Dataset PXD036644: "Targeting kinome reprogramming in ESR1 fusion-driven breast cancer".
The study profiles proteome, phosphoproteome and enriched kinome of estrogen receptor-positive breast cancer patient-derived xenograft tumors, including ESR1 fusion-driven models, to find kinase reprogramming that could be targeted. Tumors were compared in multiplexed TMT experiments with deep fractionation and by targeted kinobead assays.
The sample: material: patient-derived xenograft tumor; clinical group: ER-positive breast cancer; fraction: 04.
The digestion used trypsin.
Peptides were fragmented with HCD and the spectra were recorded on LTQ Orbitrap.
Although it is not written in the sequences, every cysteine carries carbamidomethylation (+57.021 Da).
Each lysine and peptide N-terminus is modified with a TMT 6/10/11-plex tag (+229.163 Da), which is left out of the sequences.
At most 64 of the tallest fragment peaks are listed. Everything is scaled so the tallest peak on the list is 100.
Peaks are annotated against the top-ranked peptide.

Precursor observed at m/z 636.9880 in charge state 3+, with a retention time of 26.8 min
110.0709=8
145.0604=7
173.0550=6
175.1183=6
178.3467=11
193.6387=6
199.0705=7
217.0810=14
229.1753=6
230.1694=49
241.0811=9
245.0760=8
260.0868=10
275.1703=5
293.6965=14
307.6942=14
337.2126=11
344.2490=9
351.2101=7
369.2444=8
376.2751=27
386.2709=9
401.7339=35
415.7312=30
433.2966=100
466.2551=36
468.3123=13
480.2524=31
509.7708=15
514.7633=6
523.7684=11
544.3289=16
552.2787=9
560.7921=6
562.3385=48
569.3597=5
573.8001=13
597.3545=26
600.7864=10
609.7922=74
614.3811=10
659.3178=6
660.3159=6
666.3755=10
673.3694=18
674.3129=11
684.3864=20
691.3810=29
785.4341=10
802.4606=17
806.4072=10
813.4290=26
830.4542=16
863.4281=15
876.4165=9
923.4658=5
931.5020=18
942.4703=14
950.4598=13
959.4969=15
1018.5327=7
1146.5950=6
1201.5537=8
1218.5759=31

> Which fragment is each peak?
| m/z | ion |
|---|---|
| 145.0604 | int. SG |
| 173.0550 | int. GD |
| 193.6387 | b1 2+ |
| 199.0705 | int. ES-H2O |
| 217.0810 | int. ES |
| 230.1694 | intact tag |
| 245.0760 | int. DE |
| 260.0868 | int. SGD |
| 307.6942 | b3 2+ |
| 351.2101 | b4 2+ |
| 376.2751 | y1 |
| 386.2709 | b1 |
| 415.7312 | b5 2+ |
| 433.2966 | y2 |
| 468.3123 | b2-NH3 |
| 480.2524 | b6 2+ |
| 514.7633 | b7-H2O 2+ |
| 523.7684 | b7 2+ |
| 544.3289 | y3-H2O |
| 552.2787 | b8 2+ |
| 562.3385 | y3 |
| 597.3545 | b3-NH3 |
| 600.7864 | b9-H2O 2+ |
| 609.7922 | b9 2+ |
| 614.3811 | b3 |
| 673.3694 | y4-H2O |
| 674.3129 | b10 2+ |
| 684.3864 | b4-NH3 |
| 691.3810 | y4 |
| 802.4606 | a5 |
| 806.4072 | y5 |
| 813.4290 | b5-NH3 |
| 830.4542 | b5 |
| 863.4281 | y6 |
| 931.5020 | a6 |
| 942.4703 | b6-NH3 |
| 950.4598 | y7 |
| 959.4969 | b6 |
| 1201.5537 | b9-NH3 |
| 1218.5759 | b9 |

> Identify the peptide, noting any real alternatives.
- RVESEESGDEEGK - 99%